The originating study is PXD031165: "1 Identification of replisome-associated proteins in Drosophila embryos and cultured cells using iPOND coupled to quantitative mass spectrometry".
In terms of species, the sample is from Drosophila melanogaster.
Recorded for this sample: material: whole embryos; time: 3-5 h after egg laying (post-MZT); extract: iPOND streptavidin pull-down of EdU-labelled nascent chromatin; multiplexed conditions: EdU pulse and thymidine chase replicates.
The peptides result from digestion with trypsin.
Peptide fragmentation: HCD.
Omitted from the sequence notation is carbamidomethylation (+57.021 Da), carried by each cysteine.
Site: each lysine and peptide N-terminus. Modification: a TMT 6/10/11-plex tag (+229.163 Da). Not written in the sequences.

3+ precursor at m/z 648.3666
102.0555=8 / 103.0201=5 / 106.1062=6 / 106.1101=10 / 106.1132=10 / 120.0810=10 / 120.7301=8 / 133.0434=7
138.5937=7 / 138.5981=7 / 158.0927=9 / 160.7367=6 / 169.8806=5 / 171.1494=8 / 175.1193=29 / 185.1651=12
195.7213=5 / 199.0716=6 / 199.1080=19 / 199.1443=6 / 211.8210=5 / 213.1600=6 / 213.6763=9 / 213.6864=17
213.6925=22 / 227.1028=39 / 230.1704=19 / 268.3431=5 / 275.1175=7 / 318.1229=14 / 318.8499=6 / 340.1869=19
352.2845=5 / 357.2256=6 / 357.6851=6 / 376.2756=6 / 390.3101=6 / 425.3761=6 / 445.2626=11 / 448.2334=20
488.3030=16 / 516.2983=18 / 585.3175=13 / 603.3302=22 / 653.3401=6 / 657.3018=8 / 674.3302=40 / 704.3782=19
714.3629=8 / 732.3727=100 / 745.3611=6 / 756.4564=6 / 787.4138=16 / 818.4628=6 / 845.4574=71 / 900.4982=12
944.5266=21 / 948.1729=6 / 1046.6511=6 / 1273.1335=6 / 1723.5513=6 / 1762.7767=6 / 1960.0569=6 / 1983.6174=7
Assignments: 175.1193 -> y1 | 448.2334 -> y3 | 674.3302 -> y5 | 787.4138 -> y6 | 900.4982 -> y7 | 445.2626 -> b2 | 516.2983 -> b3 | 603.3302 -> b4 | 732.3727 -> b5 | 845.4574 -> b6 | 944.5266 -> b7 | 158.0927 -> y1-NH3 | 318.1229 -> y2-NH3 | 657.3018 -> y5-NH3 | 585.3175 -> b4-H2O | 714.3629 -> b5-H2O | 488.3030 -> a3 | 704.3782 -> a5 | 171.1494 -> VV-CO internal | 185.1651 -> LV-CO internal | 199.1080 -> PE-CO internal | 199.1443 -> VV internal | 213.1600 -> LV internal | 227.1028 -> PE internal | 340.1869 -> IPE internal | 102.0555 -> immonium E | 133.0434 -> immonium C(cam) | 230.1704 -> cleaved tag
Proposed peptides:
  TNASELVVLIPELCR: 99%
Elemental formula: C82[13C]4H148N21[15N]O26S | Error: +1.0 ppm | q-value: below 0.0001 | Measured neutral mass: 1942.078 Da